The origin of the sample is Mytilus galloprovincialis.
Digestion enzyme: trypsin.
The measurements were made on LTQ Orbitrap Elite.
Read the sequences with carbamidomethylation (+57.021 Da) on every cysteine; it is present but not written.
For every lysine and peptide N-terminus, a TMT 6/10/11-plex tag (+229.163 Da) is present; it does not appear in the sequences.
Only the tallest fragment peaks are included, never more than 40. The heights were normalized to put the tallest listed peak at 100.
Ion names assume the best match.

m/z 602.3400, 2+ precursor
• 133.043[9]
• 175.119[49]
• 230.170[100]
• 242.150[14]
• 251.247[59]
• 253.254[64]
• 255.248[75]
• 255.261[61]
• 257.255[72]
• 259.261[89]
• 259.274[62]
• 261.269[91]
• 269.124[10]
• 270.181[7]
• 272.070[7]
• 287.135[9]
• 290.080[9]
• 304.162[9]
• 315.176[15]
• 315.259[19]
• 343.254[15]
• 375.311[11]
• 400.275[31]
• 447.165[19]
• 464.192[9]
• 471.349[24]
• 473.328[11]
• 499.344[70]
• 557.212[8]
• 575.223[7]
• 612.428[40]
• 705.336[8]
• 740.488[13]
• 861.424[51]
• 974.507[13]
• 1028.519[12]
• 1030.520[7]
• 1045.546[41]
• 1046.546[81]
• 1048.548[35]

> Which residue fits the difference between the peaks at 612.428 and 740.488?
A gap of 128.060 fits glutamine (Q), residue mass 128.059.

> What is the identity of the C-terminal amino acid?
Arginine, written R.

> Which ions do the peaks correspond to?
y1 175.119, y2 304.162, y3 464.192, y5 705.336, y7 861.424, b1 343.254, b2 400.275, b3 499.344, b4 612.428, b5 740.488, y2-NH3 287.135, y3-NH3 447.165, y4-NH3 575.223, a1 315.259, a3 471.349, int. GVL 270.181, imm(C(cam)) 133.043, tag ion 230.170

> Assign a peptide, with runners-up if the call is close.
IGVLQCER, firm

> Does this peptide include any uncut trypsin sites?
None present.